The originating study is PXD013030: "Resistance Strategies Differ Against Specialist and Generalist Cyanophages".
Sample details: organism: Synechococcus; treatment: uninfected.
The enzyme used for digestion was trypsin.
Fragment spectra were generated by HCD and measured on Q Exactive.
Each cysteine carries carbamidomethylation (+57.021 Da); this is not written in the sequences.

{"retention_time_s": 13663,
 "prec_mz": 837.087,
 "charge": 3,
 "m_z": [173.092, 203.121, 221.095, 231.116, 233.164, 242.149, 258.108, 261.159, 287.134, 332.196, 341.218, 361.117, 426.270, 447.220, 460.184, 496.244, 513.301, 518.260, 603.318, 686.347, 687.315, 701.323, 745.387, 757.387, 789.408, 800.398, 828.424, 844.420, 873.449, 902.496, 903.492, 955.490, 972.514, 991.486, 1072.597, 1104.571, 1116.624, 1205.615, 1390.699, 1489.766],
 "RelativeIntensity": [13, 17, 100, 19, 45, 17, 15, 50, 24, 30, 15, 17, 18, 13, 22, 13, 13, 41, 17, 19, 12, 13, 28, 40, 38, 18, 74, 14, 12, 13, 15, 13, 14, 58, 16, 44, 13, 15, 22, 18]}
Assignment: FLAADPAAAYITGQVLQVDGGMVMA, confident
Molecular formula: C112H177N27O34S2; Explained intensity: 67%; Cleavages seen: 12 of 24; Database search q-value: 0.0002; Measured neutral mass: 2508.239 Da; Order not fixed by the main ion series: F1-L2, A4-D5, P6-A7, G13-Q14, L16-V23, M24-A25
Identified fragments: 221.095 y(2)+ | 828.424 b(9)+ | 991.486 b(10)+ | 261.159 b(2)+ | 233.164 a(2)+ | 1104.571 b(11)+ | 518.260 b(5)+ | 757.387 b(8)+ | 332.196 b(3)+ | 287.134 internal TGQ | 1390.699 b(14)+ | 231.116 internal MV | 686.347 b(7)+ | 1489.766 b(15)+ | 361.117 internal DGGM | 242.149 internal LQ | 203.121 internal MV-CO | 1205.615 b(12)+ | 341.218 internal QVL | 258.108 internal AAD